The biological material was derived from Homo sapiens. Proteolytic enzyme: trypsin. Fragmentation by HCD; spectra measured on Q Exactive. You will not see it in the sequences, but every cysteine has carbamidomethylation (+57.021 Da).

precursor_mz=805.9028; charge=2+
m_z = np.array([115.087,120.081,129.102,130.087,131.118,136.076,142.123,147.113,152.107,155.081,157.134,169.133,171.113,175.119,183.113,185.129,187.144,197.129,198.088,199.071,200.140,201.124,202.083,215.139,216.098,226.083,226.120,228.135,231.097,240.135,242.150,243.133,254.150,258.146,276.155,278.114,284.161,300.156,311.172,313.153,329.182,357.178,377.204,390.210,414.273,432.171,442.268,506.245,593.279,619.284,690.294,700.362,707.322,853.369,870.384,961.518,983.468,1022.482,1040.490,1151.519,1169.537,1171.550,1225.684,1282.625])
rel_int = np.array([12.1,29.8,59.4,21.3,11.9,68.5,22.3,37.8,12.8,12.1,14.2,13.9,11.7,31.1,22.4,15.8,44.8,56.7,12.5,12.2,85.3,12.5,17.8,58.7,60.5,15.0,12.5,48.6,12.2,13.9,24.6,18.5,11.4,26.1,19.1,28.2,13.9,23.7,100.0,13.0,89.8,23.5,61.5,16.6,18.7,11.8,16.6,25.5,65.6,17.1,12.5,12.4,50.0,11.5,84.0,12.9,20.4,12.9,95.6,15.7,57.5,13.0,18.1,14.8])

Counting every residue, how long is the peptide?
14 residues.

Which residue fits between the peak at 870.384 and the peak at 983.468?
They sit 113.084 apart, and that matches leucine or isoleucine (L/I) (residue mass 113.084).

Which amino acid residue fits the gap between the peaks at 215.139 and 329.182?
It works out to 114.043, which fits asparagine (N) (residue mass 114.043).

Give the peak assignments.
y1-18 = 129.102; y1-17 = 130.087; Imm-Y = 136.076; y1 = 147.113; GI internal = 171.113; a2 = 187.144; b2-18 = 197.129; TN-18 internal = 198.088; NL-28 internal = 200.140; NS internal = 202.083; b2 = 215.139; TN internal = 216.098; NL internal = 228.135; ET internal = 231.097; LE internal = 243.133; y2-18 = 258.146; y2 = 276.155; YN internal = 278.114; LEG internal = 300.156; b3-18 = 311.172; b3 = 329.182; NLE internal = 357.178; y3 = 377.204; a4 = 414.273; NSET internal = 432.171; b4 = 442.268; y4 = 506.245; y5 = 593.279; y6-17 = 690.294; y6 = 707.322; y7 = 870.384; y8 = 983.468; y9-18 = 1022.482; y9 = 1040.490; y10-18 = 1151.519; y10 = 1169.537; y11 = 1282.625

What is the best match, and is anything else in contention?
LTNLEGIYNSETEK (99%)

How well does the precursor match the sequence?
Taking 805.8990 as the calculated m/z, the error equals +4.7 ppm.

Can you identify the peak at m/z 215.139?
Ion b2 is the peak at m/z 215.139: the first 2 residues (LT), charge 1+.